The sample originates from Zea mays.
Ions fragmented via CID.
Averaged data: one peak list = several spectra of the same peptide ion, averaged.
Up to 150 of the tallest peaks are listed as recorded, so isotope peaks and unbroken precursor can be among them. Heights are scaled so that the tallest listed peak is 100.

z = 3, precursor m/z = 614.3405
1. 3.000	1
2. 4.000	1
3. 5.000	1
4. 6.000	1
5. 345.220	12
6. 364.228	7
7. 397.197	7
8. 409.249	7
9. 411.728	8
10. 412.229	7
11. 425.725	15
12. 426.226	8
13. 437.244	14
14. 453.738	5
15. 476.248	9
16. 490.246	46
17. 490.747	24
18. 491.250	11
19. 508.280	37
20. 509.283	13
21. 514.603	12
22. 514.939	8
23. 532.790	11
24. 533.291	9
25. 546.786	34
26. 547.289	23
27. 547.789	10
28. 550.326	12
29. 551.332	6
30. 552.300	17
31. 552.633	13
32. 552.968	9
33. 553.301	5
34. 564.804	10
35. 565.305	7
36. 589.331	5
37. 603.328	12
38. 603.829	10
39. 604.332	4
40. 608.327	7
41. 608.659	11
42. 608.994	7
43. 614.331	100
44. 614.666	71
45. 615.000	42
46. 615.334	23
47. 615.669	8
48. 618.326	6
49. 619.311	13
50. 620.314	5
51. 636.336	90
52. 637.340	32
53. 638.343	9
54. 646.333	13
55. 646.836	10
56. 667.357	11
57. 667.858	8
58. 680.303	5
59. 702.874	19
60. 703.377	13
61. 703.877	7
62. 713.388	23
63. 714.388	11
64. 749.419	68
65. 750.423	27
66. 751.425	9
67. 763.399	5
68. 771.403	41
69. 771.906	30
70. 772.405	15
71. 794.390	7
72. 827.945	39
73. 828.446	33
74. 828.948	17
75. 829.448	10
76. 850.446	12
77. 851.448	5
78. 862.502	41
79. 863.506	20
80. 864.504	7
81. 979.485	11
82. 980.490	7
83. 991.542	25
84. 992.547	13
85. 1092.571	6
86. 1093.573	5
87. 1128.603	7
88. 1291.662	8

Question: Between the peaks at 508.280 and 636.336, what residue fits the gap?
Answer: The gap comes to 128.056. The residue that fits is glutamine (Q), residue mass 128.059.

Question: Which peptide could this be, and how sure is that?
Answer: SVLHIYHELIQYGLR
Chance of being right: 99%
Close rivals: none found

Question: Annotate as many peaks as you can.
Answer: y3 at 345.220, y4 at 508.280, y5 at 636.336, y6 at 749.419, y7 at 862.502, y8 at 991.542, y9 at 1128.603, y9^2+ at 564.804, y10 at 1291.662, y10^2+ at 646.333, y11^2+ at 702.874, y12^2+ at 771.403, y12^3+ at 514.603, y13^2+ at 827.945, y13^3+ at 552.300, b4 at 437.244, b5 at 550.326, b6 at 713.388, b7 at 850.446, b7^2+ at 425.725, b8 at 979.485, b8^2+ at 490.246, b9 at 1092.571, b9^2+ at 546.786, b10^2+ at 603.328, b11^2+ at 667.357, y5-NH3 at 619.311, a4 at 409.249, prec-H2O^3+ at 608.327, prec-NH3^3+ at 608.659, prec^3+ at 614.331, internal LHI at 364.228, b7^2+ 13C at 426.226, b8^2+ 13C at 490.747, b8^2+ 13C2 at 491.250, y4 13C at 509.283, y12^3+ 13C at 514.939, b9^2+ 13C at 547.289, b9^2+ 13C2 at 547.789, b5 13C at 551.332, y13^3+ 13C at 552.633, y13^3+ 13C2 at 552.968, y13^3+ 13C3 at 553.301, y9^2+ 13C at 565.305, b10^2+ 13C at 603.829, b10^2+ 13C2 at 604.332, prec-NH3^3+ 13C at 608.994, prec^3+ 13C at 614.666, prec^3+ 13C2 at 615.000, prec^3+ 13C3 at 615.334, y5-NH3 13C at 620.314, y5 13C at 637.340, y5 13C2 at 638.343, y10^2+ 13C at 646.836, b11^2+ 13C at 667.858, y11^2+ 13C at 703.377, y11^2+ 13C2 at 703.877, b6 13C at 714.388, y6 13C at 750.423, y6 13C2 at 751.425, y12^2+ 13C at 771.906, y12^2+ 13C2 at 772.405, y13^2+ 13C at 828.446, y13^2+ 13C2 at 828.948, y13^2+ 13C3 at 829.448, b7 13C at 851.448, y7 13C at 863.506, y7 13C2 at 864.504, b8 13C at 980.490, y8 13C at 992.547, b9 13C at 1093.573